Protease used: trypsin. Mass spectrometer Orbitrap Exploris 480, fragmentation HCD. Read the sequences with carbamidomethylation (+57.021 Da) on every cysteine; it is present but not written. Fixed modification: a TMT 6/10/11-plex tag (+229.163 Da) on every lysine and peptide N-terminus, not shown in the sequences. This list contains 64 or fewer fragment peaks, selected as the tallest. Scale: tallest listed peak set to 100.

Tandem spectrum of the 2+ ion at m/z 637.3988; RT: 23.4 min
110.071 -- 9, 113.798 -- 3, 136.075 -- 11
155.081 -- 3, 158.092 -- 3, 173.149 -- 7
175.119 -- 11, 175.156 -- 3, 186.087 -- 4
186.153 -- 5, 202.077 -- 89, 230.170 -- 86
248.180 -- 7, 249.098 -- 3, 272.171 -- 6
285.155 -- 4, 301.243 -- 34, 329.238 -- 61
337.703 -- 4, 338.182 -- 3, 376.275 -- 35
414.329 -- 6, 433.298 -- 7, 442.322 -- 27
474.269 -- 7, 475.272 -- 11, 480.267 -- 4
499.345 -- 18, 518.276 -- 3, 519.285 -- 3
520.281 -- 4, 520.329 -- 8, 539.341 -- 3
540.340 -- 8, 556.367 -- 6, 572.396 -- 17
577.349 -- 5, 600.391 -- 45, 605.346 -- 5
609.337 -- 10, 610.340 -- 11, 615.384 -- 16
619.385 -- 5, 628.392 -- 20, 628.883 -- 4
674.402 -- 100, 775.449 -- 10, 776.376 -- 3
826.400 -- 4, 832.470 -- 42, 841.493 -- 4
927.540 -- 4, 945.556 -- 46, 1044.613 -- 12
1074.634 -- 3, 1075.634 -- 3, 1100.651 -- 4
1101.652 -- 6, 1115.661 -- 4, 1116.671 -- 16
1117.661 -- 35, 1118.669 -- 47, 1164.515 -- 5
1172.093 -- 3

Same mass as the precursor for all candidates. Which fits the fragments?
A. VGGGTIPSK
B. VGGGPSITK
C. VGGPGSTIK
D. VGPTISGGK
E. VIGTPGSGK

The peptide is VIGTPGSGK (E).

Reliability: 0.90
Competing matches: VLGTPGSGK	0.10
Peak identities, taking the likeliest candidate: PG internal (155.081); cleaved tag (230.170); a1 (301.243); b1 (329.238); y5 2+ (337.703); y1 (376.275); a2 (414.329); y2 (433.298); b2 (442.322); b3 (499.345); y3 (520.329); a4 (572.396); y4 (577.349); b4 (600.391); p-H2O 2+ (628.392); p-NH3 2+ (628.883); y5 (674.402); y6 (775.449); y7 (832.470); b7 (841.493); y8-H2O (927.540); y8 (945.556)